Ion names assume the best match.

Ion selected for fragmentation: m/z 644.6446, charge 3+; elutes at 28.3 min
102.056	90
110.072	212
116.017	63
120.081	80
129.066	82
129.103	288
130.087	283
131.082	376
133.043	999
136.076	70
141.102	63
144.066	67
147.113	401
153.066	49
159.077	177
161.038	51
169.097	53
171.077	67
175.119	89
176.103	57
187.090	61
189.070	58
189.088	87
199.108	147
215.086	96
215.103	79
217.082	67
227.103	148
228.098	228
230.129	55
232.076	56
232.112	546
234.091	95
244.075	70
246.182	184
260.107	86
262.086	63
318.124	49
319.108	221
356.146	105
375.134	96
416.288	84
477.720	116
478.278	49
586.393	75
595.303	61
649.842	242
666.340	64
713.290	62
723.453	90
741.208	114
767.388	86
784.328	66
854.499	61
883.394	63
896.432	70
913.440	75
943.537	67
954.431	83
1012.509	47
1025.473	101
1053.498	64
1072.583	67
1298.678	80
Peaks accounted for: 102.056 [immonium E], 110.072 [immonium H], 129.103 [y1-H2O], 130.087 [y1-NH3], 131.082 [a2], 133.043 [immonium C(cam)], 136.076 [immonium Y], 147.113 [y1], 159.077 [b2], 246.182 [y2], 319.108 [b3], 356.146 [int(PEE)], 375.134 [int(C(cam)VD)], 416.288 [y4], 586.393 [y6], 649.842 [y12^2], 713.290 [b7-H2O], 723.453 [y7], 943.537 [y9], 1072.583 [y10], 1298.678 [y12]
ID: SAC(cam)VDTPEEGYHAVAVVK
Posterior probability: 0.99
PTMs: carbamidomethylation on C3
Precursor mass error: +1.3 ppm
Backbone bonds with an ion: 10 of 17
Protein match: Serotransferrin (TF, P27425)
Position in protein: 439-456
Protein's organism: Equus caballus
Specificity: one end was not made by the enzyme

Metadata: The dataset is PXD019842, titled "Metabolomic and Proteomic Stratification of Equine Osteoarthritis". Material from Equus caballus was analysed. Proteins were subjected to digestion with trypsin. Instrument of acquisition: Q Exactive.